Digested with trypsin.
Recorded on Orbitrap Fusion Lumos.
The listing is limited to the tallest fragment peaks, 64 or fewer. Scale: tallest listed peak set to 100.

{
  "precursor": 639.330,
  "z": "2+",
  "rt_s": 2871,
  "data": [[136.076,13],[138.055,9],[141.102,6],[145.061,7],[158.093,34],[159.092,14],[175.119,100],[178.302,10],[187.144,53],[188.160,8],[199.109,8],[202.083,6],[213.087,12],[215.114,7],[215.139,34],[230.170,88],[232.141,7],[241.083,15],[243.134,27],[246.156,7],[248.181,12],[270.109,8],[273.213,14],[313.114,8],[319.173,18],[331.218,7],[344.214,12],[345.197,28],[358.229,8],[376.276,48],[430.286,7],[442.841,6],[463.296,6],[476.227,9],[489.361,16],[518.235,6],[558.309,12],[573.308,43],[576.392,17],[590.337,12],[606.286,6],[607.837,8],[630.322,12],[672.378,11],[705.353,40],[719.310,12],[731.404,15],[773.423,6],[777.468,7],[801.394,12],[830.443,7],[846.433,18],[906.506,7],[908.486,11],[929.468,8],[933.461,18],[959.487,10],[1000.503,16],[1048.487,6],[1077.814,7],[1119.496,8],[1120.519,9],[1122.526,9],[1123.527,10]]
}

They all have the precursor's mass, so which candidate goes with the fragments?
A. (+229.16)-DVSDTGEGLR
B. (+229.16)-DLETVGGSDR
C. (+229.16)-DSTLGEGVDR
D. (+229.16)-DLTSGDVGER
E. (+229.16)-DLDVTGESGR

Choice E, (+229.16)-DLDVTGESGR.

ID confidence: 99%
Peak assignments: y1-NH3 at 158.09 | y1 at 175.12 | y2-NH3 at 215.11 | whole tag at 230.17 | y2 at 232.14 | y3 at 319.17 | b1 at 345.20 | a2 at 430.29 | b3 at 573.31 | y6 at 606.29 | parent-H2O++ at 630.32 | b4 at 672.38 | y7 at 705.35 | b5 at 773.42 | b6 at 830.44 | y9 at 933.46 | b7 at 959.49